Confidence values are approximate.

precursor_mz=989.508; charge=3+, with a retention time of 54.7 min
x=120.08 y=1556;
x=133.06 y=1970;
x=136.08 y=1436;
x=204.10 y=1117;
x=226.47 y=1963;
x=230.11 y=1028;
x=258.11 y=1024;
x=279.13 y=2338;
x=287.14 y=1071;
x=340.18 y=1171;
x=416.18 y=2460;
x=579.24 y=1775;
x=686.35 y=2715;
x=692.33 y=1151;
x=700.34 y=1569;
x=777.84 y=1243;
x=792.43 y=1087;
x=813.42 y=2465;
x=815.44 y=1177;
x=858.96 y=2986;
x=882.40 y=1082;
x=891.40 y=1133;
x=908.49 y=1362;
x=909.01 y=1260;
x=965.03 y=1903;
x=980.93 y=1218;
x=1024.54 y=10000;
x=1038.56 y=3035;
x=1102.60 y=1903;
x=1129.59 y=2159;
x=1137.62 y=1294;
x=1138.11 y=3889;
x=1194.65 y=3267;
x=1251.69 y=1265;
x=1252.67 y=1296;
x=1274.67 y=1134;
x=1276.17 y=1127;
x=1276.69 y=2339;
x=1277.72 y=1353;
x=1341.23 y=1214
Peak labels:
mz,ion
120.08,F immonium
136.08,Y immonium
230.11,QE-CO internal
258.11,QE internal
287.14,b3
416.18,b4
579.24,b5
686.35,y6
692.33,b6
815.44,y16²⁺
858.96,y17²⁺
908.49,y18²⁺
965.03,y19²⁺
1024.54,y9
1038.56,y20²⁺
1102.60,y21²⁺
1129.59,y22-NH3²⁺
1137.62,y10
1138.11,y22²⁺
1194.65,y23²⁺
1274.67,y11
1276.17,y24²⁺
ID: TGQEYIAQFLVSGAGGLHIPQIPDIEGR (fairly high)
Molecular formula: C133H208N36O41
Calculated monoisotopic mass: 2965.5298 Da
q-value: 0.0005
Neutral mass: 2965.502 Da

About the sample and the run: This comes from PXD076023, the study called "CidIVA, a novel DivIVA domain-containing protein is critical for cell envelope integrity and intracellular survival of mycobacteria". Digestion was done with trypsin. Instrument: orbitrap; fragmentation: HCD.